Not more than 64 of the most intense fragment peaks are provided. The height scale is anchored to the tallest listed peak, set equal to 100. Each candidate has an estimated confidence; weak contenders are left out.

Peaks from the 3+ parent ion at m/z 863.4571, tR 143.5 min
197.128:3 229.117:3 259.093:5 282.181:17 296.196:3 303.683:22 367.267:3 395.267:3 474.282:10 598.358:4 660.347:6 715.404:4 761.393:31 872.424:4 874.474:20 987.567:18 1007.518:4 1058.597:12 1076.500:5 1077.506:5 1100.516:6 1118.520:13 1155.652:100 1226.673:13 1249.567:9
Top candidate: EEFDKIGAVEMLAPALLTADLWR
Assignment confidence: high
PTMs: none | Molecular formula: C118H186N28O35S | Precursor error: +5.4 ppm | Bond coverage: 11 of 22 | From protein: Proline--tRNA ligase (proS, Q8DSJ9) | Protein positions: 59-81 | Protein's organism: Streptococcus mutans | Observed mass: 2587.349 Da
Marked peaks: 474.282: y3, 660.347: y5, 761.393: y6, 874.474: y7, 987.567: y8, 1058.597: y9, 1155.652: y10, 1226.673: y11, 259.093: b2, 1118.520: b10, 1249.567: b11, 872.424: b8-H2O, 1100.516: b10-H2O, 229.117: internal VE, 282.181: internal LAP, 395.267: internal PALL

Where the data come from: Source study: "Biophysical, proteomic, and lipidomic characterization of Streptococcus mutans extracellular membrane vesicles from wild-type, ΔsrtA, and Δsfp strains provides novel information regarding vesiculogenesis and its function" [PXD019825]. Organism of origin: Streptococcus mutans serotype C. Sample conditions: material: cytoplasmic membrane; medium: Terleckyj defined medium; genotype: wild type. The protease here was trypsin. The data come from Q Exactive HF.